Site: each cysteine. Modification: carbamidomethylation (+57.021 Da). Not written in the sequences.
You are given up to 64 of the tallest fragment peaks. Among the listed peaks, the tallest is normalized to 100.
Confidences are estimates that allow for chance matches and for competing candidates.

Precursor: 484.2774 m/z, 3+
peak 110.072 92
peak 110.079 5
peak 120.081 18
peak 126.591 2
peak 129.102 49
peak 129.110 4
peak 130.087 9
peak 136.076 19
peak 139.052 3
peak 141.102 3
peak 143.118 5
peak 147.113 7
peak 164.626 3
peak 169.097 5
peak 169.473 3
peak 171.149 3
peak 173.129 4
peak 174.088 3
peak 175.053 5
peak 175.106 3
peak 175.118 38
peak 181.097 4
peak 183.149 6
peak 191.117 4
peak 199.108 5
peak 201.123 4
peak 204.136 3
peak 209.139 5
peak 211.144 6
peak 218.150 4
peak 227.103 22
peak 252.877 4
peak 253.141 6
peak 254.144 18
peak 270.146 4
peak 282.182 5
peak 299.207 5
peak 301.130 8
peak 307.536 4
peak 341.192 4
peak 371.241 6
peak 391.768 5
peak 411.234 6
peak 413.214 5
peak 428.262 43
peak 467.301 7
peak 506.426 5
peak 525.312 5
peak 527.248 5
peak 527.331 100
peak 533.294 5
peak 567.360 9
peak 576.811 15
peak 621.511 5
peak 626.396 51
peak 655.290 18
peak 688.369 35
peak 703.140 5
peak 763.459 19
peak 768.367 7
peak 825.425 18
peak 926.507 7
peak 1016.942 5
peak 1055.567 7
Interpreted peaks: 175.118: y1 +R, 371.241: y3 +PV, 428.262: y4 +G, 527.331: y5 +V, 626.396: y6 +V, 763.459: y7 +H, 926.507: y8 +Y, 1055.567: y9 +E, 576.811: y10²⁺ +P, 299.207: b3 +KGL, 525.312: b5 +PE, 688.369: b6 +Y, 825.425: b7 +H, 413.214: b7²⁺, 411.234: y4-NH3, 169.097: b2-NH3, 282.182: b3-NH3, 141.102: b3-H2O²⁺, 183.149: internal LP-CO, 199.108: internal PE-CO, 211.144: internal LP, 227.103: internal PE, 301.130: internal YH, 110.072: immonium H, 136.076: immonium Y
Likeliest peptide: KGLPEYHVVGPVR [0.99]
PTMs: none
Mass error: +0.8 ppm
Matched intensity: 66%
Bond coverage: 9 of 12
Protein match: A disintegrin and metalloproteinase with thrombospondin motifs 12 (ADAMTS12, P58397)
Protein positions: 47-59

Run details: The sample derives from Homo sapiens. Note that fragmentation was by HCD.